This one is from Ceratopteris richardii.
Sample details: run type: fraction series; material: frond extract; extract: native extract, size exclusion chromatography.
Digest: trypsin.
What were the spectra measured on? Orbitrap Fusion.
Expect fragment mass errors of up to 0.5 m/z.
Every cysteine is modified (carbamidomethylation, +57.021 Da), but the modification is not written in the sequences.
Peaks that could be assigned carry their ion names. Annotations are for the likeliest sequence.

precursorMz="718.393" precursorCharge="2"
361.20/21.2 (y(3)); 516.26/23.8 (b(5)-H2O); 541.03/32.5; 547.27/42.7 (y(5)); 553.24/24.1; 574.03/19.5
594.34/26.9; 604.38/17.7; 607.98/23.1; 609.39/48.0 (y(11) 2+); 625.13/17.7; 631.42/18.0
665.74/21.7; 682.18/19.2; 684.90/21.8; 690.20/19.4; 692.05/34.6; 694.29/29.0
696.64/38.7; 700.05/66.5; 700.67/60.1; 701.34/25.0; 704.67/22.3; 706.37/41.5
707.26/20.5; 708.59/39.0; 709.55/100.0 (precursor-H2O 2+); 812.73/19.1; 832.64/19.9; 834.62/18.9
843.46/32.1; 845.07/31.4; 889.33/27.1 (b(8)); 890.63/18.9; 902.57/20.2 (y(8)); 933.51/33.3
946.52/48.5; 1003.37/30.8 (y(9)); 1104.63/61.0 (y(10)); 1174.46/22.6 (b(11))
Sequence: AFLTTNQLSVVDK 99%
Mods: none
Theoretical neutral mass: 1434.7718 Da
Share of listed intensity explained: 32%
Bond coverage: 7 of 12
Protein: Zeta-carotene desaturase (KP509_37G066700, A0A8T2Q9I9)
Location: 209-221
Taxon: Ceratopteris richardii